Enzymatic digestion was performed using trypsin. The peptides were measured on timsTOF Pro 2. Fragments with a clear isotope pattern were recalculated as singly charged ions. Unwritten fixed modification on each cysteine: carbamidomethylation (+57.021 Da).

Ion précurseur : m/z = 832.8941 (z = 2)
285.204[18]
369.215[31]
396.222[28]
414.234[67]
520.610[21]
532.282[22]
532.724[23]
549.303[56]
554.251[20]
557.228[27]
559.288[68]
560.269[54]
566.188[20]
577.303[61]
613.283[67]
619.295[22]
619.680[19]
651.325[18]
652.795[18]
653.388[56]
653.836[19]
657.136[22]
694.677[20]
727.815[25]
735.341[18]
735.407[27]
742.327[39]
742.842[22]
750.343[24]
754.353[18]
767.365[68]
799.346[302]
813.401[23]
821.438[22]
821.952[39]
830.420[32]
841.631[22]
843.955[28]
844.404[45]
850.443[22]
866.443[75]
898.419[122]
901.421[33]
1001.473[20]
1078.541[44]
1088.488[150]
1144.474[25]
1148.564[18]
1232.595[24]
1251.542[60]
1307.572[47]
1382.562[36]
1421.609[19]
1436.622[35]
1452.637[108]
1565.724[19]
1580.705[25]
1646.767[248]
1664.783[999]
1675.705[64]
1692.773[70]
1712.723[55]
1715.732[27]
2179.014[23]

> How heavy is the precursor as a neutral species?
A neutral mass of 1663.774 Da follows from (m/z − 1.00728) × 2.

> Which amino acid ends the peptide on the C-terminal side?
K = lysine.

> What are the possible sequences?
VLNSYW[Trp->Kynurenin]VGEDSTYK, probability 90%

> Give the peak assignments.
1664.783 (parent), 799.346 (y7), 1088.488 (y9), 898.419 (y8), 1452.637 (y12), 866.443 (b7), 767.365 (b6), 559.288 (b5-H2O), 613.283 (y5), 414.234 (b4), 577.303 (b5), 1251.542 (y10), 549.303 (a5), 560.269 (b5-NH3), 742.327 (y6), 396.222 (b4-H2O), 750.343 (b6-NH3), 1565.724 (y13)